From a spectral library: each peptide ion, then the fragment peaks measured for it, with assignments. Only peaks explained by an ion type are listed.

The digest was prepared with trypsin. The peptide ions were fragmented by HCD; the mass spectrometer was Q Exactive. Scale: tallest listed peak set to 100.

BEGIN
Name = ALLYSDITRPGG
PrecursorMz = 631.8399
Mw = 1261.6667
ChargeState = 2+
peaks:
136.076 | 23 "immonium Y" / 157.133 | 44 "a2" / 185.128 | 76 "b2" / 230.113 | 21 "y3" /
249.159 | 29 "int. LY-28" / 277.154 | 16 "int. LY" / 298.212 | 39 "b3" / 386.213 | 11 "y4" /
461.275 | 3 "b4" / 474.231 | 4 "y9-18(2+)" / 487.259 | 18 "y5" / 530.772 | 3 "y10-18(2+)" /
663.338 | 4 "b6" / 715.374 | 32 "y7" / 802.403 | 100 "y8" / 965.466 | 72 "y9" /
1033.562 | 10 "b9" / 1078.553 | 25 "y10"
END
ID confidence: confident

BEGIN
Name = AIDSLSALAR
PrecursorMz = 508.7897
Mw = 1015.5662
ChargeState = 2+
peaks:
86.097 | 78 "immonium L/I" / 131.082 | 3 "int. SA-28" / 157.133 | 100 "a2" / 159.077 | 5 "int. SA" /
173.128 | 63 "int. SL-28" / 175.119 | 18 "y1" / 185.128 | 29 "b2" / 201.123 | 25 "int. SL" /
203.067 | 4 "int. DS" / 229.117 | 4 "int. ID" / 246.156 | 2 "y2" / 270.144 | 8 "int. SLS-18" /
288.155 | 5 "int. SLS" / 298.139 | 2 "int. IDS-18" / 300.156 | 8 "b3" / 316.151 | 4 "int. IDS" /
369.177 | 7 "b4-18" / 387.186 | 5 "b4" / 430.278 | 7 "y4" / 517.309 | 45 "y5" /
630.391 | 11 "y6" / 717.424 | 23 "y7" / 814.438 | 4 "y8-18" / 832.451 | 68 "y8"
END
ID confidence: confident

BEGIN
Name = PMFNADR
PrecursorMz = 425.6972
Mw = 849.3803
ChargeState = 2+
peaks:
70.066 | 100 "immonium P" / 104.053 | 4 "immonium M" / 112.087 | 2 "immonium R-17" / 120.081 | 6 "immonium F" /
158.092 | 2 "y1-17" / 175.119 | 22 "y1" / 201.105 | 49 "a2" / 229.100 | 18 "b2" /
273.120 | 1 "y2-17" / 344.156 | 2 "y3-17" / 361.183 | 3 "y3" / 376.167 | 1 "b3" /
475.225 | 14 "y4" / 605.269 | 2 "y5-17" / 622.294 | 51 "y5" / 753.332 | 20 "y6"
END
ID confidence: confident

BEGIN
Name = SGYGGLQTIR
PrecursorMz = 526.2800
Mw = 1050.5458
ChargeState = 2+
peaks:
74.061 | 9 "immonium T" / 84.045 | 12 "immonium Q-17" / 86.097 | 84 "immonium L/I" / 101.071 | 27 "immonium Q" /
117.066 | 5 "a2" / 136.076 | 100 "immonium Y" / 145.060 | 6 "b2" / 175.119 | 23 "y1" /
228.134 | 7 "int. GGL" / 299.171 | 25 "int. GLQ" / 389.251 | 8 "y3" / 499.297 | 6 "y4-18" /
517.306 | 10 "y4" / 630.393 | 6 "y5" / 687.416 | 17 "y6" / 744.435 | 58 "y7" /
907.497 | 5 "y8"
END
ID confidence: confident

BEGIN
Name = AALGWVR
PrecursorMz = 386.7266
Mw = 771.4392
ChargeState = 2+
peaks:
72.082 | 18 "immonium V" / 86.097 | 100 "immonium L/I" / 115.087 | 28 "a2" / 143.081 | 18 "b2" /
143.118 | 10 "int. LG-28" / 157.134 | 6 "int. AL-28" / 158.092 | 3 "y1-17" / 159.091 | 4 "immonium W" /
171.112 | 5 "int. LG" / 175.119 | 18 "y1" / 185.128 | 3 "int. AL" / 256.165 | 3 "b3" /
257.160 | 3 "y2-17" / 274.187 | 4 "y2" / 315.690 | 6 "y5(2+)" / 351.207 | 3 "y6(2+)" /
377.721 | 5 "parent-18(2+)" / 460.266 | 10 "y3" / 517.288 | 43 "y4" / 630.371 | 19 "y5" /
701.414 | 4 "y6"
END
ID confidence: confident